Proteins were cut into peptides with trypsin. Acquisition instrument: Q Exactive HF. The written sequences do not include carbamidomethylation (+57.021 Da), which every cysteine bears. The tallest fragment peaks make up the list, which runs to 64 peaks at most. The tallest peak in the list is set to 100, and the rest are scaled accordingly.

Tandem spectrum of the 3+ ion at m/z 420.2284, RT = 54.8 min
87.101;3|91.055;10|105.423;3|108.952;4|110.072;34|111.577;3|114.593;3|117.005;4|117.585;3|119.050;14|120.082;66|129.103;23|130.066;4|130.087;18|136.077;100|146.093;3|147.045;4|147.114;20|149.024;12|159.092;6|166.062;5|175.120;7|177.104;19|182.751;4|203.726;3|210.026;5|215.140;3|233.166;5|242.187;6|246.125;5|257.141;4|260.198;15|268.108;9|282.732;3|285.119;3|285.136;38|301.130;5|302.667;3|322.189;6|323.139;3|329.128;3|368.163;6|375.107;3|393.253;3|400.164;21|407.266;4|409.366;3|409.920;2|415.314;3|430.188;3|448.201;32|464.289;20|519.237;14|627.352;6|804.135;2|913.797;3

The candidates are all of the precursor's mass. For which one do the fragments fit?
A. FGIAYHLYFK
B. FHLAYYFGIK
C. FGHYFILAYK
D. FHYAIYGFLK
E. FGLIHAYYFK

D, peptide FHYAIYGFLK.

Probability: 0.99
Peak assignments:
mz,ion
110.072,immonium H
120.082,immonium F
129.103,y1-18
130.087,y1-17
136.077,immonium Y
147.114,y1
242.187,y2-18
257.141,a2
260.198,y2
285.136,b2
301.130,internal HY
368.163,internal YGF
407.266,y3
430.188,b3-18
448.201,b3
464.289,y4
519.237,b4
627.352,y5